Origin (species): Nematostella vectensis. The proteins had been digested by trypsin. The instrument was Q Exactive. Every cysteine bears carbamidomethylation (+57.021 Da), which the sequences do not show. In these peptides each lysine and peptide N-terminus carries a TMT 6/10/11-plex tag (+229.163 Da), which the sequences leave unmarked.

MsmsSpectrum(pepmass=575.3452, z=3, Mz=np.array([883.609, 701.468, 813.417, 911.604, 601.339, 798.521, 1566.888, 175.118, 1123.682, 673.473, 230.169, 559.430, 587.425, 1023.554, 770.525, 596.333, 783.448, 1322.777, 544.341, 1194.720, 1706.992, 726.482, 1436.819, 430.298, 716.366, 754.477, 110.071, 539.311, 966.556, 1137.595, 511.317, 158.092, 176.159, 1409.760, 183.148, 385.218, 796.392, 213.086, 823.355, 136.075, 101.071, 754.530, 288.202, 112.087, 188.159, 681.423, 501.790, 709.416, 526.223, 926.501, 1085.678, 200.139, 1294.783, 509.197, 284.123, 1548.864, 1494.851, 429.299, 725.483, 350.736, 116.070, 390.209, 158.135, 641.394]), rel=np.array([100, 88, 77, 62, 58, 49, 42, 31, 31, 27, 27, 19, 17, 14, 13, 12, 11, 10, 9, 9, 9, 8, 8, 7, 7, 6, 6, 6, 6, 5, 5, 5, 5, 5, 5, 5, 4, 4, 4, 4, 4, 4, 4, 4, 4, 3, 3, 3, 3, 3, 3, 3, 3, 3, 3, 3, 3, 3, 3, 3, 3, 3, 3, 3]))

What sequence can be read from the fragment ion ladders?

Precursor m/z 575.3452 at 3+ works out to 1723.014 Da neutral mass.

y ions, from the C-terminus, starting at water plus a proton (19.018):
y1 175.118: +156.100 = R
y2 288.202: +113.084 = L/I
y ion 601.339: +313.137 = an open gap
y ion 716.366: +115.027 = D
y ion 813.417: +97.051 = P
y ion 926.501: +113.084 = L/I
y ion 1023.554: +97.053 = P
y ion 1137.595: +114.041 = N
Difference between MH+ and the last y ion: 586.43 = K(+229.16) with the terminal +229.16

We read the b series from the N-terminus, starting from a proton (1.007):
b1 587.425: +586.418 = K(+229.16) with the terminal +229.16
b2 701.468: +114.043 = N
b3 798.521: +97.053 = P
b4 911.604: +113.083 = L/I
b6 1123.682: +212.078 = perhaps D + P (order unknown)
b7 1194.720: +71.038 = A
b8 1322.777: +128.057 = Q
b9 1436.819: +114.042 = N
Taking water and the last b ion from MH+ leaves 269.19 = perhaps L/I + R (order unknown)

The peptide comes out as KNPLPDAQNIR, calculated mass 1723.015 Da. Note that the steps do not separate L from I.

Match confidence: 0.99
Matched peaks: 101.071 [imm. Q] | 112.087 [imm. R-NH3] | 158.092 [y1-NH3] | 175.118 [y1] | 213.086 [int(PD)] | 230.169 [whole tag] | 284.123 [int(PDA)] | 288.202 [y2] | 385.218 [y3-NH3] | 526.223 [int(PDAQN)] | 559.430 [a1] | 587.425 [b1] | 601.339 [y5] | 673.473 [a2] | 701.468 [b2] | 716.366 [y6] | 770.525 [a3] | 796.392 [y7-NH3] | 798.521 [b3] | 813.417 [y7] | 883.609 [a4] | 911.604 [b4] | 926.501 [y8] | 1023.554 [y9] | 1123.682 [b6] | 1137.595 [y10] | 1194.720 [b7] | 1294.783 [a8] | 1322.777 [b8] | 1436.819 [b9]